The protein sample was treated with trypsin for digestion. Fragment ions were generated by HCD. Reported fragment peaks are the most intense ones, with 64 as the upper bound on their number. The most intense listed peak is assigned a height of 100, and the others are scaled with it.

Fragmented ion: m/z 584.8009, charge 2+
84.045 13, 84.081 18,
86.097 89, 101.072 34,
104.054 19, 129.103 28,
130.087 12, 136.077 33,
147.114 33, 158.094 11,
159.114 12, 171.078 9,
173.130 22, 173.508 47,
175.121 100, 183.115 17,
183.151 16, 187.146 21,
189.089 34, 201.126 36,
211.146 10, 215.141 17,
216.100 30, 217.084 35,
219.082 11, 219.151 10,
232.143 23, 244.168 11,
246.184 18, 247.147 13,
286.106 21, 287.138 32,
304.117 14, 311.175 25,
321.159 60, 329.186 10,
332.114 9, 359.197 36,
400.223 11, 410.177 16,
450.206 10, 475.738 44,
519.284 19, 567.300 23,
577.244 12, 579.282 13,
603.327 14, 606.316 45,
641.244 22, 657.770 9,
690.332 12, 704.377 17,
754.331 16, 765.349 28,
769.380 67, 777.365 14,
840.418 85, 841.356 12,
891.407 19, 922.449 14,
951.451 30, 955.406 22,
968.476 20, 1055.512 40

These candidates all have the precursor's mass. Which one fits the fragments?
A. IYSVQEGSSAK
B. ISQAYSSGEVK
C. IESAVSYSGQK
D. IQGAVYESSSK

B. Compare the matched b and y ions: 4 for A, 11 for B, 2 for C and 2 for D.

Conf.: near certain, 99%
Assignments: immonium E-H2O = 84.045, immonium K-NH3 = 84.081, immonium L/I = 86.097, immonium Q = 101.072, y1-H2O = 129.103, y1-NH3 = 130.087, immonium Y = 136.077, y1 = 147.114, a2 = 173.130, b2-H2O = 183.115, b2 = 201.126, int. SQ = 216.100, y2 = 246.184, int. SQA = 287.138, b3-H2O = 311.175, b3 = 329.186, b4 = 400.223, int. SQAY = 450.206, y9-H2O^2 = 475.738, y5 = 519.284, y6 = 606.316, y7 = 769.380, y8 = 840.418, y9-NH3 = 951.451, y9 = 968.476, y10 = 1055.512